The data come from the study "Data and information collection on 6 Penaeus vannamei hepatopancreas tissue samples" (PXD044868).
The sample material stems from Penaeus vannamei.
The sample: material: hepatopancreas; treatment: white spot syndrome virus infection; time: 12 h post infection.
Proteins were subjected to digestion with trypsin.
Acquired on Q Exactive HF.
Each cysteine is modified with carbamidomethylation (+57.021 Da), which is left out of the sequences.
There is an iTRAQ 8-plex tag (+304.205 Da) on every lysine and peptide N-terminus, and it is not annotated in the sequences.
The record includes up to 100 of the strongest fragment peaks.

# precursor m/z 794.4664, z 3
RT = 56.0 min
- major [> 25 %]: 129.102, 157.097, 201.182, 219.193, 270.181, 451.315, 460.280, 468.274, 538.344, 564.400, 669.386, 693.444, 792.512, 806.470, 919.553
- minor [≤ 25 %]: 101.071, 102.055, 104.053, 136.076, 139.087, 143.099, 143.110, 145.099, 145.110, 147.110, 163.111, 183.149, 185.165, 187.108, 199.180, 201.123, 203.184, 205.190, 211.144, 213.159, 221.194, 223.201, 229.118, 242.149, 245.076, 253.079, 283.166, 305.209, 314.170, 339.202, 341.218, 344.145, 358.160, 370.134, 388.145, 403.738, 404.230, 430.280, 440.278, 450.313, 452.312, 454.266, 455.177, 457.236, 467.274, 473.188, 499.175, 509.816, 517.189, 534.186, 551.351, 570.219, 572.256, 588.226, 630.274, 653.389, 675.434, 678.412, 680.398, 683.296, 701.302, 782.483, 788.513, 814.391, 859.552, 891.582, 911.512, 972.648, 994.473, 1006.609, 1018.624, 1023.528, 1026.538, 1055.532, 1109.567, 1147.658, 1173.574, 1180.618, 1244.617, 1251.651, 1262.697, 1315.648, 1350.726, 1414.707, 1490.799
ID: YPIQLVEDIDVVELK
Probability: 99%
PTMs: only the fixed ones
Explained intensity: 41%
Bonds covered: 13 of 14
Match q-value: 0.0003
From protein: Extended synaptotagmin-like protein 2a (C7M84_018903, A0A3R7P7N6)
Residues: 380-394
Organism: Penaeus vannamei
Order taken from the database: P2-I3
Fragment annotation: 101.071 (imm Q); 102.055 (imm E); 136.076 (imm Y); 314.170 (int DVV); 339.202 (int PIQ); 341.218 (int QLV); 344.145 (int VED); 358.160 (int EDI); 440.278 (a1+); 451.315 (y1+); 468.274 (b1+); 473.188 (int EDID); 551.351 (int PIQLV); 564.400 (y2+); 675.434 (y3-H2O+); 678.412 (b3+); 680.398 (int PIQLVE); 693.444 (y3+); 792.512 (y4+); 806.470 (b4+); 891.582 (y5+); 919.553 (b5+); 1006.609 (y6+); 1018.624 (b6+); 1147.658 (b7+); 1262.697 (b8+); 1490.799 (b10+)